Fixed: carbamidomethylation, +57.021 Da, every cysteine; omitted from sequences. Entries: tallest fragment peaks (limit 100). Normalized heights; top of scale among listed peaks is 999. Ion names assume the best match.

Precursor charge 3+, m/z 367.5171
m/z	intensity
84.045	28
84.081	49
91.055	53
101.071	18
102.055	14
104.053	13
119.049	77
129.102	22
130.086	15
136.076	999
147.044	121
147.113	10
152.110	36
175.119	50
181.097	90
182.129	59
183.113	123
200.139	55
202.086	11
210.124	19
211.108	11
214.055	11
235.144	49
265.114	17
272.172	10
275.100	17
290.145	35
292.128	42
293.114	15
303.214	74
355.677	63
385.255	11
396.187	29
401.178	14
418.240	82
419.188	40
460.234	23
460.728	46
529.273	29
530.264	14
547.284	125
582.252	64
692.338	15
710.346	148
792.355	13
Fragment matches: y1 +K = 147.113 | y2 +R = 303.214 | y2 2+ = 152.110 | y3 +D = 418.240 | y4 +E = 547.284 | y5 +Y = 710.346 | y5 2+ = 355.677 | b2 +YQ = 292.128 | y1-H2O = 129.102 | y1-NH3 = 130.086 | y4-H2O = 529.273 | y5-H2O = 692.338 | y7-H2O 2+ = 460.234 | y7-NH3 2+ = 460.728 | b2-NH3 = 275.100 | YE internal = 293.114 | EDR internal = 401.178 | Imm-E-H2O = 84.045 | Imm-K-NH3 = 84.081 | Imm-Q = 101.071 | Imm-E = 102.055 | Imm-Y = 136.076
Leading candidate: YQVYEDRK
Confidence: confident, 99%
Formula: C49H73N13O16
Monoisotopic mass: 1099.5298 Da
Matched intensity: 66%
Bonds covered: 6 of 7
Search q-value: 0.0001
Protein: Platelet-derived growth factor (PDGF) family profile domain-containing protein (DPMN_116218, A0A9D4QTC7)
Protein's organism: Dreissena polymorpha
Observed mass: 1099.529 Da
Residues the ladder does not order: Y1-Q2

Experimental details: Species: Dreissena polymorpha. Digestion enzyme: trypsin. The mass spectrometer used for acquisition was Q Exactive HF.